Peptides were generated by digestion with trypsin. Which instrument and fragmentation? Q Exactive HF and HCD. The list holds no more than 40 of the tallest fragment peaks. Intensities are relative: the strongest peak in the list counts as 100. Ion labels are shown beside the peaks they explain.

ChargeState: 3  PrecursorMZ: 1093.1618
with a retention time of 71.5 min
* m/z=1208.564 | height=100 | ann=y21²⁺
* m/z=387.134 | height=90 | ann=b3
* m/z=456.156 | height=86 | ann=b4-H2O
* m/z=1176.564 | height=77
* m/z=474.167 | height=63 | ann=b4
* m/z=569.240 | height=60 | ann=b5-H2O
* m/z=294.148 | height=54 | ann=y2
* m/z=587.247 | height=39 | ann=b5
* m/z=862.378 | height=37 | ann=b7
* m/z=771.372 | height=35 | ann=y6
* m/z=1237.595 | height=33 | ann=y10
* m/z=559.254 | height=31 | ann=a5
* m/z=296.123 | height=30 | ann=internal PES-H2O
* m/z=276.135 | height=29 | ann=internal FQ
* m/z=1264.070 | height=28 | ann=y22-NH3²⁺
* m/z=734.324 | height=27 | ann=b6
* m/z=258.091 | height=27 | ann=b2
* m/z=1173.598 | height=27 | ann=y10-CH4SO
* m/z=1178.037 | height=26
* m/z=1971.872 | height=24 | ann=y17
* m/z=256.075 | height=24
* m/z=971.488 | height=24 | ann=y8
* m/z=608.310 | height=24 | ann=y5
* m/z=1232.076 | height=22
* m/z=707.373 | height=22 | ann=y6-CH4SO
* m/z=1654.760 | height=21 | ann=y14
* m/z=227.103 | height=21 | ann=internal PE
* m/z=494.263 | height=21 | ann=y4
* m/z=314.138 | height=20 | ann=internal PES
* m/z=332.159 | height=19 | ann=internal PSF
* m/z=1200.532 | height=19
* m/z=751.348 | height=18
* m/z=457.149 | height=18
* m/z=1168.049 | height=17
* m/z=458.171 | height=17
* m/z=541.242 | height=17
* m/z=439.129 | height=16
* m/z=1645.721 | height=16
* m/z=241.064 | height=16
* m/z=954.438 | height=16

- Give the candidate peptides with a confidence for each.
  {"C(+57.02)PESLFQPSFLGMESC(+57.02)GIHETVYNSIM(+15.99)K": "99%"}

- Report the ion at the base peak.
  That peak, m/z 1208.564, is y21²⁺: the last 21 residues (PSFLGMESCGIHETVYNSIMK), charge 2+.

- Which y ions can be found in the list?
  y2, y4, y5, y6, y8, y10, y14, y17 and y21.